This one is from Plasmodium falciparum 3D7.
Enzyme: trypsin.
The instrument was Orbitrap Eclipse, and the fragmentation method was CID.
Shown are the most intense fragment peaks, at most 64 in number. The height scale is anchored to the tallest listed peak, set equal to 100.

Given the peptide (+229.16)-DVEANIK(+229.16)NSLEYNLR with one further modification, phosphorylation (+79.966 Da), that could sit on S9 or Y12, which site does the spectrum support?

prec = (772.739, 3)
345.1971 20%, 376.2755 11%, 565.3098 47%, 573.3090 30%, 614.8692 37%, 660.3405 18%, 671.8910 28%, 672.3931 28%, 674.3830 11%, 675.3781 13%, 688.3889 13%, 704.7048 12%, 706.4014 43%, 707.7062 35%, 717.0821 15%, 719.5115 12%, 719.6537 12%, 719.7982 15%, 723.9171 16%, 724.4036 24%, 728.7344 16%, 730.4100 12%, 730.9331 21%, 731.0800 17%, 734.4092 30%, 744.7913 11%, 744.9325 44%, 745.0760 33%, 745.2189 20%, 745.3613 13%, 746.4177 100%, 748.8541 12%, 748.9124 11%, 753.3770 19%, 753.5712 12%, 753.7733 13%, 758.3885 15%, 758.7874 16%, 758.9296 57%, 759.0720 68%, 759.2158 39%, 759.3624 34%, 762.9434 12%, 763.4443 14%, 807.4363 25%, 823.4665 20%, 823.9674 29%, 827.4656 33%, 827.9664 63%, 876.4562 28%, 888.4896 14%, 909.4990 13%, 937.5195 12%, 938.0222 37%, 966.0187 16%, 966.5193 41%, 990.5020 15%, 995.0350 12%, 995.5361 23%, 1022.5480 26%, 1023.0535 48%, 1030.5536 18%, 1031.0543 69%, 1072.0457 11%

Site = S9; peptide = (+229.16)-DVEANIK(+229.16)NS(+79.97)LEYNLR. S9 fits y4 at 565.3098, y6 at 807.4363 and b11^2+ at 876.4562; the alternative, Y12, fails to.

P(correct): 0.99
Identified fragments:
| m/z | ion |
|---|---|
| 345.1971 | b1 |
| 565.3098 | y4 |
| 573.3090 | b3 |
| 614.8692 | b7^2+ |
| 671.8910 | b8^2+ |
| 672.3931 | b8^2+ iso1 |
| 674.3830 | y9-H3PO4^2+ |
| 706.4014 | b9-H3PO4^2+ |
| 758.3885 | b5 |
| 762.9434 | b10-H3PO4^2+ |
| 763.4443 | b10-H3PO4^2+ iso1 |
| 807.4363 | y6 |
| 823.4665 | y12-H3PO4^2+ |
| 823.9674 | y12-H3PO4^2+ iso1 |
| 827.4656 | b11-H3PO4^2+ |
| 827.9664 | b11-H3PO4^2+ iso1 |
| 876.4562 | b11^2+ |
| 937.5195 | y14-H3PO4^2+ |
| 966.0187 | b13-H3PO4^2+ |
| 990.5020 | y8-H3PO4 |